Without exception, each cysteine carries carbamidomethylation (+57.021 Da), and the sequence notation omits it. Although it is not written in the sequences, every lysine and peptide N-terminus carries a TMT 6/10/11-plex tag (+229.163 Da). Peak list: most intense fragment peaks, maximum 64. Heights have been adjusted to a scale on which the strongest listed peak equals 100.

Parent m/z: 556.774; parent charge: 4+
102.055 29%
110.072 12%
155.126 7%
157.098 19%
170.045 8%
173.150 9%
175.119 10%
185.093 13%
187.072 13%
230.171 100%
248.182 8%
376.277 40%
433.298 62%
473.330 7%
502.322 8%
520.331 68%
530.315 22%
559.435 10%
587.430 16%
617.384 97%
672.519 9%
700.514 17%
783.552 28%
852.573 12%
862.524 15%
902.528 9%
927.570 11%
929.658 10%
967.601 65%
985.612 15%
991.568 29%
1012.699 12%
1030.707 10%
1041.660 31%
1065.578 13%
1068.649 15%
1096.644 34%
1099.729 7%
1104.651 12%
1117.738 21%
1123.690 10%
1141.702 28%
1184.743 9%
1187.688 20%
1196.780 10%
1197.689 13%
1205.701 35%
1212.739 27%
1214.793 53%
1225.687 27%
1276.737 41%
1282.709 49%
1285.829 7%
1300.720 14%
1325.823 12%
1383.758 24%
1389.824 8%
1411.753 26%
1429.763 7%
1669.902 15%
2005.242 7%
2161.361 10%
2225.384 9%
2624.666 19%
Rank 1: KLT(ph)S(ph)DEEGEPSGK - 98%
PTMs: phosphorylation on T3 and phosphorylation on S4
Share of listed intensity explained: 35%
Bond coverage: 6 of 12
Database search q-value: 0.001
From protein: RNA polymerase-associated protein LEO1 (LEO1, Q8WVC0)
Species: Homo sapiens
Precursor neutral mass: 2223.067 Da
Stretches of unproven order: T3-E9
Fragment ions: immonium E 102.055, intact tag 230.171, y1 376.277, y2 433.298, y3-H2O 502.322, y3 520.331, a1 559.435, b1 587.430, y4 617.384, a2 672.519, b2 700.514, b3-H3PO4 783.552, b5-H3PO4 1065.578

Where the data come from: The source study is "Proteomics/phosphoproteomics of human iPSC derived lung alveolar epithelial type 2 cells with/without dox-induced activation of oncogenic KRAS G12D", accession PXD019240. In terms of species, the sample is from Homo sapiens. Conditions of this sample: strain: iPSC line with NKX2-1 GFP and SFTPC tdTomato reporters; material: iPSC-derived alveolar epithelial type 2 cells; genotype: doxycycline-inducible KRAS G12D in AAVS1; extract: phosphopeptide enrichment; tmt mix: doxycycline vs vehicle. Enzyme: trypsin. The peptides were measured on Q Exactive HF-X. Where isotope peaks gave a fragment's charge, it was converted to its singly charged m/z.